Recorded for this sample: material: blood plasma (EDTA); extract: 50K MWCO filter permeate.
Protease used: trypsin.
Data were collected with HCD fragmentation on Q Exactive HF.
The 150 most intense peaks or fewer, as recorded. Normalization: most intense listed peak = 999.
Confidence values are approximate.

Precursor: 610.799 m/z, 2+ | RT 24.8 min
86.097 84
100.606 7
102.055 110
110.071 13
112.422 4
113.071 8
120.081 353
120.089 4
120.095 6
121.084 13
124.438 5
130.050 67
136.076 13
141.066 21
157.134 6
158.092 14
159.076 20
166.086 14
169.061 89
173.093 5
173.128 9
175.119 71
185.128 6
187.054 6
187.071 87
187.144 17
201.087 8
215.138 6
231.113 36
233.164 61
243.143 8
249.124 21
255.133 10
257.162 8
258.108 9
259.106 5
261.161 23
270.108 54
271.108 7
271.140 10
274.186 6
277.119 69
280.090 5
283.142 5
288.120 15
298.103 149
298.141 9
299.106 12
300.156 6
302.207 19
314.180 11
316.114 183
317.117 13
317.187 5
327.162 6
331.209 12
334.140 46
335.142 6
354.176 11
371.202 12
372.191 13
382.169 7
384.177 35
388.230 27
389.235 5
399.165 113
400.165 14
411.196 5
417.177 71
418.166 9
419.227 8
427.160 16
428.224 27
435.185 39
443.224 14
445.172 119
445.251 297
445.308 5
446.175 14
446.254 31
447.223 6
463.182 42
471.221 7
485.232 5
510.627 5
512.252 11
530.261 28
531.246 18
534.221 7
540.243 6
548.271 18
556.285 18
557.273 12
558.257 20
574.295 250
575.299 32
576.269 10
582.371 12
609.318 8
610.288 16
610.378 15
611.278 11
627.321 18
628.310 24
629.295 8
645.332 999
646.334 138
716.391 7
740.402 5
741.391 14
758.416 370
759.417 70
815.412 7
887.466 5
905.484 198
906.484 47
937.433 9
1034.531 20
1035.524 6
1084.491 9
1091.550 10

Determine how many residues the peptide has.
Number of residues: 12.

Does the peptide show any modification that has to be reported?
No reportable modification.

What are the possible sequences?
- EGEFIAEGGGVR: very strong

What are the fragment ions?
imm L/I (86.097), a1 (102.055), imm F (120.081), imm F isotope (121.084), internal IA-CO (157.134), y1-NH3 (158.092), a2 (159.076), b2-H2O (169.061), internal AE-CO (173.093), y1 (175.119), internal IA (185.128), b2 (187.071), internal AE (201.087), internal FI-CO (233.164), internal EF-CO (249.124), y2-NH3 (257.162), internal AEG (258.108), internal EF-H2O (259.106), internal FI (261.161), internal GGGV (271.140), y2 (274.186), internal EF (277.119), a3 (288.120), b3-H2O (298.103), b3-H2O isotope (299.106), y3-NH3 (314.180), b3 (316.114), b3 isotope (317.117), y3 (331.209), internal GEF (334.140), internal GEF isotope (335.142), y4-NH3 (371.202), y4 (388.230), y4 isotope (389.235), y5-NH3 (428.224), a4 (435.185), b4-H2O (445.172), y5 (445.251), b4-H2O isotope (446.175), y5 isotope (446.254), internal GEFI (447.223), b4 (463.182), a5 (548.271), y6-H2O (556.285), y6-NH3 (557.273), b5-H2O (558.257), y6 (574.295), y6 isotope (575.299), b5 (576.269), y7-H2O (627.321), y7-NH3 (628.310), b6-H2O (629.295), y7 (645.332), y7 isotope (646.334), y8-H2O (740.402), y8-NH3 (741.391), y8 (758.416), y8 isotope (759.417), y9-H2O (887.466), y9 (905.484), y9 isotope (906.484), y10 (1034.531), y11 (1091.550)

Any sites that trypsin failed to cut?
None present.

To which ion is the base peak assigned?
Ion y7 is the peak at m/z 645.332: the last 7 residues (AEGGGVR), charge 1+.

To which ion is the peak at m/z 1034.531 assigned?
m/z 1034.531 is labelled y10, which refers to the last 10 residues (EFIAEGGGVR), charge 1+.

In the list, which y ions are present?
y1, y2, y3, y4, y5, y6, y7, y8, y9, y10 and y11.